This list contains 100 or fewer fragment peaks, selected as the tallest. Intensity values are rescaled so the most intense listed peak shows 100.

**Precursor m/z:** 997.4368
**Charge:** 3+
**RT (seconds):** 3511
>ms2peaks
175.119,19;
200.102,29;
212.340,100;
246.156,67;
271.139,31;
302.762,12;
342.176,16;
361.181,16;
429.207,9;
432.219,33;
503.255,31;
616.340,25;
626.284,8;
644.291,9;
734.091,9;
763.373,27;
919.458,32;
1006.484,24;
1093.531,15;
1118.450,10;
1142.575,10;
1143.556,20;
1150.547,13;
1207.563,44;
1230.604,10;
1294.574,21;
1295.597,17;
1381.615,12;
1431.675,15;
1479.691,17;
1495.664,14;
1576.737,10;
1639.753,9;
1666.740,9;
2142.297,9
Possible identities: {"AQAASGSAGSSSSSSGAGSGGSSGGSSGVM[Oxidation]LAADAR": 0.99}
Modifications: oxidation on M30
Theoretical neutral mass: 2989.2915 Da
Mass error: -1.0 ppm
Intensity explained: 69%
Bonds covered: 20 of 35
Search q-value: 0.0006
Source protein: Histone deacetylase domain-containing protein (CHLRE_03g162050v5, A0A2K3DWG5)
Protein positions: 242-277
Species: Chlamydomonas reinhardtii
Identified fragments:
175.119	y1
200.102	b2
246.156	y2
271.139	b3
342.176	b4
361.181	y3
429.207	b5
432.219	y4
503.255	y5
616.340	y6
626.284	b8-H2O
644.291	b8
763.373	y7
919.458	y9
1006.484	y10
1093.531	y11
1118.450	b14-H2O
1150.547	y12
1207.563	y13
1230.604	y14-CH4SO
1381.615	y15
1431.675	y17-CH4SO
1495.664	y17
1639.753	y19

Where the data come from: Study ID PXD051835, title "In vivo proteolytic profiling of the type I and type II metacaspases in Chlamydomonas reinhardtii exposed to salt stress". The sample was taken from Chlamydomonas reinhardtii. Experimental condition: material: cells; extract: N-terminal peptides enriched by strong cation exchange; mix: wild type (light label) and metacaspase mutant (heavy label). The enzyme used for digestion was trypsin. Which instrument and fragmentation? Q Exactive HF and HCD.